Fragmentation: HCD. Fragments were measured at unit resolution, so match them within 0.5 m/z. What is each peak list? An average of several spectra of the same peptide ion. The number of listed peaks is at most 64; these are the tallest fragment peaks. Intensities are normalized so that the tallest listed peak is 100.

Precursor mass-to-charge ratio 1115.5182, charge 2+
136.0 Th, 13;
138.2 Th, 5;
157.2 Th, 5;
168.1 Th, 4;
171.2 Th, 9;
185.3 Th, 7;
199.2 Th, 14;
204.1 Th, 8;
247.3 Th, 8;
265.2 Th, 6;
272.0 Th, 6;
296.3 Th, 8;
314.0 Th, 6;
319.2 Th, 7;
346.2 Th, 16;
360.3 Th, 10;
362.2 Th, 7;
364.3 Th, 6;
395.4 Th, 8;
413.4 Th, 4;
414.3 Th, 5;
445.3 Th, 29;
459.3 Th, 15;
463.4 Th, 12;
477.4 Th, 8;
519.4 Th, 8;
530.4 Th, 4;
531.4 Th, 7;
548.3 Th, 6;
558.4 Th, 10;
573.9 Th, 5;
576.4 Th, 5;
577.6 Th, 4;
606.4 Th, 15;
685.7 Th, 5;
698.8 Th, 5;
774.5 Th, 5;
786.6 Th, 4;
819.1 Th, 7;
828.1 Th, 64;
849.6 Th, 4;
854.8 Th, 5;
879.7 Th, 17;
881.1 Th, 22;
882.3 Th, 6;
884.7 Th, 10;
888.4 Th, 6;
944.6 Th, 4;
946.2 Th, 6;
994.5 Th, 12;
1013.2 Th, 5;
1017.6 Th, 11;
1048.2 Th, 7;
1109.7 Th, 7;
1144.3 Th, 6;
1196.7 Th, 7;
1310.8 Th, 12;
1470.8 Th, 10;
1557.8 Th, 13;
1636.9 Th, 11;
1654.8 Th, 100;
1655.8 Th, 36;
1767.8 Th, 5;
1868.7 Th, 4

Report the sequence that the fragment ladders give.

The precursor sits at m/z 1115.5182 with charge 2+, so the neutral mass is 2229.022 Da.

y series from the C-terminal end, starting value H2O + H+ (19.018):
y 319.2: +300.2 = a gap, perhaps H + Y, or N + W
y 519.4: +200.2 = a gap, perhaps A + E, or C + P, or L/I + S, or T + V
y 606.4: +87.0 = S
y 879.7: +273.3 = a gap, perhaps S + W
y 994.5: +114.8 = D
y 1109.7: +115.2 = D
y 1196.7: +87.0 = S
y 1310.8: +114.1 = maybe N, or G + G
y 1470.8: +160.0 = a gap, perhaps C + G
y 1557.8: +87.0 = S
y 1654.8: +97.0 = P
y 1767.8: +113.0 = L/I
Last y ion to whole peptide (MH+): 462.2 = a gap, left open

Series: b; read from: N-terminus; start: a proton (1.007):
b2 199.2: +198.2 = a gap, perhaps P + T, or V + V
b3 362.2: +163.0 = Y
b4 463.4: +101.2 = T
b5 576.4: +113.0 = L/I

Reading, N- to C-terminus: [198.2]YTLPS[160.0][114.1]SDD[273.3]S[200.2][300.2] (unresolved stretches are given as masses). Leu and Ile weigh the same, so both are written L.

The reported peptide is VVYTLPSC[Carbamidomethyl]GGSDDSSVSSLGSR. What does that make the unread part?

198.2 Da is VV, whose residues add up to 198.137.
160.0 Da is C[Carbamidomethyl], whose residues add up to 160.031.
114.1 Da is GG, whose residues add up to 114.043.
273.3 Da is SSV, whose residues add up to 273.132.
200.2 Da is SL, whose residues add up to 200.116.
300.2 Da is GSR, whose residues add up to 300.155.
Calculated mass 2229.022 Da; observed 2229.022 Da.

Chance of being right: 99%
Peak annotations:
imm Y 136.0
y1-H2O 157.2
a2 171.2
b2 199.2
y3 319.2
b3 362.2
y4-H2O 414.3
b4-H2O 445.3
b4 463.4
y5 519.4
a5 548.3
b5-H2O 558.4
b5 576.4
y6 606.4
y8-H2O 774.5
y17-H2O++ 819.1
y17++ 828.1
y9 879.7
y18++ 884.7
y10 994.5
b10-NH3 1017.6
y11 1109.7
y12 1196.7
y14 1310.8
y15 1470.8
y16 1557.8
y17-H2O 1636.9
y17 1654.8
y17 isotope 1655.8
y18 1767.8